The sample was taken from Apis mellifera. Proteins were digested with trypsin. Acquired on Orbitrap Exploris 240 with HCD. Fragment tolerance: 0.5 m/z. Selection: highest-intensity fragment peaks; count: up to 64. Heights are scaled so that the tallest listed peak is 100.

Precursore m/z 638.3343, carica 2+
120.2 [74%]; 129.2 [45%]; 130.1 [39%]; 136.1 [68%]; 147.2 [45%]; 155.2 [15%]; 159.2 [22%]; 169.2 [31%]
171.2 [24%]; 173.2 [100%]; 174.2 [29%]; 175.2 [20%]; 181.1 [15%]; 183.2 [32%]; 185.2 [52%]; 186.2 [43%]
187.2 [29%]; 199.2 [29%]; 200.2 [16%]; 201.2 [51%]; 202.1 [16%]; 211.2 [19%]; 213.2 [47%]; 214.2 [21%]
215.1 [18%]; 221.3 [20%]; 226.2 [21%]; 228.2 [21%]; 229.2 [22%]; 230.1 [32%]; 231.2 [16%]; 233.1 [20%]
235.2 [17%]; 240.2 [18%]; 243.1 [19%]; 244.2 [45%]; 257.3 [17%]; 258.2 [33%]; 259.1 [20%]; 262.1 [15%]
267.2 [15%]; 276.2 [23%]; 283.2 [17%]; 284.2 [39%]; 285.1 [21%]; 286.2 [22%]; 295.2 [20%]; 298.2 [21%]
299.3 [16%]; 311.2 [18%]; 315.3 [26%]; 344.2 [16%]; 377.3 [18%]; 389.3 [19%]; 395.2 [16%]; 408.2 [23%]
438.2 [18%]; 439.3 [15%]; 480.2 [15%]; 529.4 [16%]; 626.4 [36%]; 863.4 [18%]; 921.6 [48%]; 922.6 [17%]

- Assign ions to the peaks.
  y1	147.2
y2	276.2
y3	389.3
b2	201.2
b3	315.3
y1-H2O	129.2
b2-H2O	183.2
b3-NH3	298.2
a2	173.2

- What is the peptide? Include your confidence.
  SLNVMDNILEK
Probability: 0.99

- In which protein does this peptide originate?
  Myb-like protein X (LOC551646, A0A7M7MW77), residues 893 to 903.

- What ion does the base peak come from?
  m/z 173.2 = a2; the first 2 residues (SL), charge 1+, minus CO.

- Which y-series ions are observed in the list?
  y1, y2 and y3.

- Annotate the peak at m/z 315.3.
  That's b3 at m/z 315.3, in other words the first 3 residues (SLN), charge 1+.